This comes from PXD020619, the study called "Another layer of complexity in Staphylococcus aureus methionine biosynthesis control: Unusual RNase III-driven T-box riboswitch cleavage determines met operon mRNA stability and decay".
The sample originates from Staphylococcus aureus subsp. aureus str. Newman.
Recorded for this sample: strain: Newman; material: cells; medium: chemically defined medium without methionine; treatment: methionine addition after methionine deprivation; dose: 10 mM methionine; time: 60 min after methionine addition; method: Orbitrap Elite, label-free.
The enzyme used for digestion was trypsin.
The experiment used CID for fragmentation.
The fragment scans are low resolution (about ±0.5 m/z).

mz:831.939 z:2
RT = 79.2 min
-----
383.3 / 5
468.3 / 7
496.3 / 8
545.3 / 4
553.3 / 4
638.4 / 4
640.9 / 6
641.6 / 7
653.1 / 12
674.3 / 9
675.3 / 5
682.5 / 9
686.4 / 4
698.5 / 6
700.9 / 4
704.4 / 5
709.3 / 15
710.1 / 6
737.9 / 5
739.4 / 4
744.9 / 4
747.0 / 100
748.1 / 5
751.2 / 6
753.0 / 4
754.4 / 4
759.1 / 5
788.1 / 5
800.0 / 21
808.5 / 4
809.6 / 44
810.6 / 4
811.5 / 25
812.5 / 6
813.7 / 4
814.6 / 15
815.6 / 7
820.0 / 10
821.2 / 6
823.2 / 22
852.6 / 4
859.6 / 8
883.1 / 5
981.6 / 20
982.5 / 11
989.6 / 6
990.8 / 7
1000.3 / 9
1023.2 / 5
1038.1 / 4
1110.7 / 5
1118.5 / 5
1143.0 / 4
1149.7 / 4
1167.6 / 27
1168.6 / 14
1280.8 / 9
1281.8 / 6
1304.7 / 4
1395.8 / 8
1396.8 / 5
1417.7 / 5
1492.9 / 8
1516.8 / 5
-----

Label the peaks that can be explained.
747.0 y(14)²⁺; 1167.6 y(11); 811.5 y(7); 823.2 parent-H2O²⁺; 981.6 y(9); 1168.6 y(11) isotope; 653.1 b(12)²⁺; 982.5 y(9) isotope; 682.5 b(6); 1280.8 y(12); 674.3 y(6); 1395.8 y(13); 496.3 b(4); 1492.9 y(14); 468.3 a(4); 812.5 y(7) isotope; 1281.8 y(12) isotope; 698.5 y(13)²⁺; 640.9 y(12)²⁺; 989.6 b(9); 1396.8 y(13) isotope; 1417.7 b(13); 1516.8 b(14); 383.3 b(3); 1110.7 y(10); 1118.5 b(10); 553.3 b(5); 1149.7 y(11)-H2O; 739.4 b(7); 1304.7 b(12); 852.6 b(8); 545.3 y(5)

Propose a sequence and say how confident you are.
[Carbamidomethyl]-LPDIGEGIHEGEIVK
Probability correct: 0.90

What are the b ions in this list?
b3, b4, b5, b6, b7, b8, b9, b10, b12, b13 and b14.